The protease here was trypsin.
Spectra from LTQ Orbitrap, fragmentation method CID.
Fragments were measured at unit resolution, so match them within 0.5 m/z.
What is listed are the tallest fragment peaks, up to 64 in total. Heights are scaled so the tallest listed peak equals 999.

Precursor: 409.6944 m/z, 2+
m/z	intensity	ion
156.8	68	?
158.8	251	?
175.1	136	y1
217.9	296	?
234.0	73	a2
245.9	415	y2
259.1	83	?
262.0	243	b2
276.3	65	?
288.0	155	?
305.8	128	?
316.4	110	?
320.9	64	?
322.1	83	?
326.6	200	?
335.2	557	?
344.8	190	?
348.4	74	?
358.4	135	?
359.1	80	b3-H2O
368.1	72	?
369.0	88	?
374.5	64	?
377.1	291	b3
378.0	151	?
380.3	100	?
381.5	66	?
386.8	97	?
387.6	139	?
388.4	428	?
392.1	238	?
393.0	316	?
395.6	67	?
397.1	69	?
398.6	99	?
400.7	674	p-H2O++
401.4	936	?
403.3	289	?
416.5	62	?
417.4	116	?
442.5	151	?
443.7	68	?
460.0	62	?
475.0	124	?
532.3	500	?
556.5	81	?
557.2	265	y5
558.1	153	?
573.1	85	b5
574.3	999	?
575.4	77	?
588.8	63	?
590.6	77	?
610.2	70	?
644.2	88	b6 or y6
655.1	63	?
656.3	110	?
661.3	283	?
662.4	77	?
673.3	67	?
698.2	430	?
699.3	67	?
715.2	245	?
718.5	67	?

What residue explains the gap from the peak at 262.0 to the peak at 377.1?
Gap of 115.1 observed, consistent with residue mass 115.0 for aspartate (D).

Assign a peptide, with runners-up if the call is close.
{"C[+71.0371]SDPVAR": 0.95}

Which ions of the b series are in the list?
b2, b3 and b5.